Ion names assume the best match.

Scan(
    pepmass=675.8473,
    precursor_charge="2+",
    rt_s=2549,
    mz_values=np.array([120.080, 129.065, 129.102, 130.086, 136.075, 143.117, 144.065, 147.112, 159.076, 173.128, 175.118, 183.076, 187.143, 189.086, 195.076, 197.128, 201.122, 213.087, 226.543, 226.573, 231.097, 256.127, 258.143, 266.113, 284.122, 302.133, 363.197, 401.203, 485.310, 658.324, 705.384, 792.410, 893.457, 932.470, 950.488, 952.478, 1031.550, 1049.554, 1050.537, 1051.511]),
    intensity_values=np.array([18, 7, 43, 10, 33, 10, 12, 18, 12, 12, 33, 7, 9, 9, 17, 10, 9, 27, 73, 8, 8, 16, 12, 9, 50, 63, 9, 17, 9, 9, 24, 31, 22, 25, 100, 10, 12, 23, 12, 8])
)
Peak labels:
| m/z | ion |
|---|---|
| 175.118 | y_1 |
| 363.197 | y_3 |
| 705.384 | y_7 |
| 792.410 | y_8 |
| 893.457 | y_9 |
| 950.488 | y_10 |
| 1049.554 | y_11 |
| 144.065 | b_1 |
| 231.097 | b_2 |
| 302.133 | b_3 |
| 401.203 | b_4 |
| 932.470 | y_10-H2O |
| 1031.550 | y_11-H2O |
| 213.087 | b_2-H2O |
| 284.122 | b_3-H2O |
| 159.076 | internal SA |
| 189.086 | internal TS |
| 258.143 | internal SAV |
Rank 1: (+42.01)-TSAVGTSGTAITSR
Reliability: 99%
Could also be: none found
Modified residues: acetylation on the N-terminus
Molecular formula: C54H95N17O23
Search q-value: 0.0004
Precursor neutral mass: 1349.680 Da
Residues the ladder does not order: G8-I11, T12-S13

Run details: The sample: material: tomb wall material. Enzyme: trypsin. Which instrument? Orbitrap Exploris 480.